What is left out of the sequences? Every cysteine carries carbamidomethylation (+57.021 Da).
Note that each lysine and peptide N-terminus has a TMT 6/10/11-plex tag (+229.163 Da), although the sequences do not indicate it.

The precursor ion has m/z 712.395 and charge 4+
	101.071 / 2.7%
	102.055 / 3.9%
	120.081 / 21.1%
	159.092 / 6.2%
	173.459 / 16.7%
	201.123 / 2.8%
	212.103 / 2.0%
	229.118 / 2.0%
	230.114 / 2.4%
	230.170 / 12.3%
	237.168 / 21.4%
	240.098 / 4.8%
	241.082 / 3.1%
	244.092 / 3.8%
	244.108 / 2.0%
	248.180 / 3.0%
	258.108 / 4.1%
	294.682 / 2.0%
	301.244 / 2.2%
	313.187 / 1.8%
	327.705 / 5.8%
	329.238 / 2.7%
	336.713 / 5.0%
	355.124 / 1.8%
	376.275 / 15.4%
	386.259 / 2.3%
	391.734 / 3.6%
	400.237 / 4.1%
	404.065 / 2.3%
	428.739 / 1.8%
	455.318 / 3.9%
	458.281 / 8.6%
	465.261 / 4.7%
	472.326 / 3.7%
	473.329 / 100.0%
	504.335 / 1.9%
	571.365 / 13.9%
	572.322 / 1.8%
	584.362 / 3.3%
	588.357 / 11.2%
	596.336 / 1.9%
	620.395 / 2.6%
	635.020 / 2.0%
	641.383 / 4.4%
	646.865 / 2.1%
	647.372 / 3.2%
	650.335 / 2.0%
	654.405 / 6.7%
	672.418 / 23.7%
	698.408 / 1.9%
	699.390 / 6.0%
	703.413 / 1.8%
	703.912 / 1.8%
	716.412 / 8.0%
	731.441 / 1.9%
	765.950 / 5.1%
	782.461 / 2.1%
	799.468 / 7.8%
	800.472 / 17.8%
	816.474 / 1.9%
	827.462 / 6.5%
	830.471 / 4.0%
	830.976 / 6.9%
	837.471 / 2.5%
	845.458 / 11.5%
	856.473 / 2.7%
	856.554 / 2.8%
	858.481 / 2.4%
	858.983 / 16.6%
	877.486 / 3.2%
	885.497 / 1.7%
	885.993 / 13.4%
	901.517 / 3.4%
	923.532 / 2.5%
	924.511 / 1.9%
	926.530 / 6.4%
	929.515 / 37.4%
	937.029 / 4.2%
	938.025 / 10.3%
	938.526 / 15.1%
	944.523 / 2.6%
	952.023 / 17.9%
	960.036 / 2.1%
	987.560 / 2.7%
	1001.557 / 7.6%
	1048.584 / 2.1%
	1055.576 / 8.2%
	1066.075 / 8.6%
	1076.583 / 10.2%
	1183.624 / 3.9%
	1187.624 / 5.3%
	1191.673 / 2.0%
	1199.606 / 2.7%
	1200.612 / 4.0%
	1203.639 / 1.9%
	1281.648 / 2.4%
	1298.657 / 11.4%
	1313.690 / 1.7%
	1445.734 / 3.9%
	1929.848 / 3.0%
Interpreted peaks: imm. Q at 101.071; imm. E at 102.055; imm. F at 120.081; imm. W at 159.092; int. VE-28 at 201.123; int. TQ-18 at 212.103; int. VE at 229.118; int. TQ at 230.114; tag ion at 230.170; y2^2 at 237.168; int. QE-18 at 240.098; int. QD at 244.092; int. GW at 244.108; int. QE at 258.108; y3^2 at 294.682; a1 at 301.244; b1 at 329.238; y1 at 376.275; y2-18 at 455.318; b2 at 458.281; y2 at 473.329; b3 at 571.365; int. PKE at 584.362; y3 at 588.357; int. PKEG at 641.383; b4-18 at 654.405; b4 at 672.418; y4-18 at 698.408; y4-17 at 699.390; y4 at 716.412; b9^2 at 765.950; b5-18 at 782.461; b5 at 800.472; int. PKEGW at 827.462; b10^2 at 830.471; b10^2 isotope at 830.976; y10^2 at 837.471; y5 at 845.458; b11^2 at 858.983; y11-17^2 at 877.486; y11^2 at 885.993; a6 at 901.517; int. PKEGWV at 926.530; b6 at 929.515; y6 at 944.523; b12^2 at 952.023; b13^2 at 1001.557; a7 at 1048.584; b14^2 at 1066.075; b7 at 1076.583; y8 at 1187.624; y9-18 at 1298.657
Candidates: {"VELTQEFPKEGWVEQDPK": "99%"}
Modified residues: only the fixed ones
Molecular formula: C122[13C]12H207N26[15N]3O38
Theoretical neutral mass: 2845.5470 Da
Matched intensity: 74%
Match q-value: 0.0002
Source protein: Glycerol kinase 2 (GK2, Q14410)
Protein positions: 41-58
Protein's organism: Homo sapiens
Precursor neutral mass: 2845.551 Da
Order not shown by the fragments: none

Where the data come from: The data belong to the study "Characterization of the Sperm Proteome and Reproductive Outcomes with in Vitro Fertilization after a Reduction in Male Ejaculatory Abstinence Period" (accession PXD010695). The material is from Homo sapiens. Conditions of this sample: material: sperm from semen; clinical group: normal. Proteins were digested with trypsin. Instrument used: Orbitrap Fusion. Fragmentation used: HCD.